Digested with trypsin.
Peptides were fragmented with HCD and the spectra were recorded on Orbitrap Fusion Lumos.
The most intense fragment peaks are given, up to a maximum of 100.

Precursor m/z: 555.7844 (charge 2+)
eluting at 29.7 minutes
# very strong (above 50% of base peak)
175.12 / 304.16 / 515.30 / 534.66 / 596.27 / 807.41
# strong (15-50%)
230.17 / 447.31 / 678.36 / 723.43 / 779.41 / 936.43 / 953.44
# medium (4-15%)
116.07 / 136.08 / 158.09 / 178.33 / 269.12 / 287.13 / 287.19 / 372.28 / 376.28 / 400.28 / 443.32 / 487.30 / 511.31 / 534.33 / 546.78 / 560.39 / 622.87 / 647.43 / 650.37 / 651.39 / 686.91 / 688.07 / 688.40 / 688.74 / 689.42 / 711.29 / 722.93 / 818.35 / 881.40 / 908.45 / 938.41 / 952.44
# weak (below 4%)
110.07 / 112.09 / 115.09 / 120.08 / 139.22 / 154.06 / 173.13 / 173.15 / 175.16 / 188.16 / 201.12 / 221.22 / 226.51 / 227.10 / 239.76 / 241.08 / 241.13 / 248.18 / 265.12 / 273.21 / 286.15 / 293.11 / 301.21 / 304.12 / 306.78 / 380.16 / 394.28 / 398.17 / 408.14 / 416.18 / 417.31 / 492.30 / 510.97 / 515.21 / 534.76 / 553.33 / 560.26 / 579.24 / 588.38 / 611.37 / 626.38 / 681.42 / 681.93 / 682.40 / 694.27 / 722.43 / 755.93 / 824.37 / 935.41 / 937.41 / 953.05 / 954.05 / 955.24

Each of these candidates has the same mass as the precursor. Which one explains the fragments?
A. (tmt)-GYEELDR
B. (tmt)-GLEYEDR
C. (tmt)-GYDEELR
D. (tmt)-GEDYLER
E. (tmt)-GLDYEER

Best fit: E
Totals of matched b and y ions: 4 for A, 6 for B, 4 for C, 6 for D and 10 for E.

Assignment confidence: very strong
Ions assigned:
  112.09 immonium R-NH3
  136.08 immonium Y
  158.09 y1-NH3
  175.12 y1
  230.17 intact tag
  265.12 internal-YE-CO
  286.15 y2-H2O
  287.13 y2-NH3
  287.19 b1
  293.11 internal-YE
  304.16 y2
  372.28 a2
  400.28 b2
  408.14 internal-DYE
  515.30 b3
  546.78 parent-H2O++
  579.24 y4-NH3
  596.27 y4
  650.37 a4
  678.36 b4
  694.27 y5-NH3
  711.29 y5
  779.41 a5
  807.41 b5
  824.37 y6